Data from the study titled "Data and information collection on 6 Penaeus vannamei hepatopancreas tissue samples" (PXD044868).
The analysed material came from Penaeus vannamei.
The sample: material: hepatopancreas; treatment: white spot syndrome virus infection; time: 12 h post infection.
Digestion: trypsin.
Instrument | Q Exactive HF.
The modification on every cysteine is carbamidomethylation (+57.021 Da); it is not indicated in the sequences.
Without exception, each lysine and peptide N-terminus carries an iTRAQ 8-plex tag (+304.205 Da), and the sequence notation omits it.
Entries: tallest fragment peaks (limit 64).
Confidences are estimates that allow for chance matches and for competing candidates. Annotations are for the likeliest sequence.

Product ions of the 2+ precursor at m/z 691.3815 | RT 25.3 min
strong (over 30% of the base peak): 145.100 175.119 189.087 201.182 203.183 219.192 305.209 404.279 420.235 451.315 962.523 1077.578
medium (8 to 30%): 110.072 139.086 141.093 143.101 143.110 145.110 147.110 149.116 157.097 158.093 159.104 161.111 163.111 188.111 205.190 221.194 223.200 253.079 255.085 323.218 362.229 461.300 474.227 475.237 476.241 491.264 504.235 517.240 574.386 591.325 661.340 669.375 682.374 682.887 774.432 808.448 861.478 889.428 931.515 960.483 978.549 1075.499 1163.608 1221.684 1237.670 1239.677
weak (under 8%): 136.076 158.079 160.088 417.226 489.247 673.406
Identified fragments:
158.093  y1-17
175.119  y1
420.235  b1
673.406  y7
682.374  precursor-18^2
774.432  y8
861.478  y9
962.523  y10
Top hit: DTSTGTLAGVR
ID confidence: fairly high, 90%
Modified residues: only the fixed ones; Share of listed intensity explained: 15%; Cleavages seen: 5 of 10; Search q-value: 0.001; Residues whose order the peaks leave open: G5-V10